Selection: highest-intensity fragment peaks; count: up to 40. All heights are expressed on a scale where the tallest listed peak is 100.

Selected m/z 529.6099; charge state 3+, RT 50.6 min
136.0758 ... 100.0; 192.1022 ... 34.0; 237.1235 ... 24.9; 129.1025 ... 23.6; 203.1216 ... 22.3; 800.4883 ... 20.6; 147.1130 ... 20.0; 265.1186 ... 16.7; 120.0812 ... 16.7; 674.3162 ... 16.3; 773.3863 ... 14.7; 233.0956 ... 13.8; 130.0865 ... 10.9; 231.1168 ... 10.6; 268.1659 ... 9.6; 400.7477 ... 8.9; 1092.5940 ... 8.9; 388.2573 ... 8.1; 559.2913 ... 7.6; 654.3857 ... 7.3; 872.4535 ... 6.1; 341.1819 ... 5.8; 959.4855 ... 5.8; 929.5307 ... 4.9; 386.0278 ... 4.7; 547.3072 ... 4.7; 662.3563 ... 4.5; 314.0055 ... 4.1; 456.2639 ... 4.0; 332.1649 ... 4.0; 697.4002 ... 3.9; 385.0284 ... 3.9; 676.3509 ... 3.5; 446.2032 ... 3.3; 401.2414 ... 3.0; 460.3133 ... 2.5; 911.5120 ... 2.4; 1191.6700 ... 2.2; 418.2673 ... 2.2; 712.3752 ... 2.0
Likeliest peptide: YTMVYEPDKTLVK 99%
Mods: none
Precursor error: +1.1 ppm
Share of listed intensity explained: 67%
Bond coverage: 8 of 12
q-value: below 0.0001
Neutral mass: 1585.808 Da
Fragment ions: {"129.1025": "y1-H2O", "130.0865": "y1-NH3", "136.0758": "Y immonium", "147.1130": "y1", "203.1216": "internal MV-CO", "231.1168": "internal MV", "233.0956": "internal TM", "237.1235": "a2", "265.1186": "b2", "332.1649": "internal TMV", "341.1819": "internal PDK", "400.7477": "y7++", "456.2639": "y8-H2O++", "460.3133": "y4", "654.3857": "internal PDKTLV", "712.3752": "y12++", "800.4883": "y7", "911.5120": "y8-H2O", "929.5307": "y8", "1092.5940": "y9", "1191.6700": "y10"}

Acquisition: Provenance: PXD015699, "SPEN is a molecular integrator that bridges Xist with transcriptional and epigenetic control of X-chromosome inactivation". Sample origin: Mus musculus. Sample conditions: material: nuclear extract; extract: GFP-trap immunoprecipitate. Peptides were generated by digestion with trypsin. Peptides were fragmented with HCD and the spectra were recorded on Q Exactive HF-X.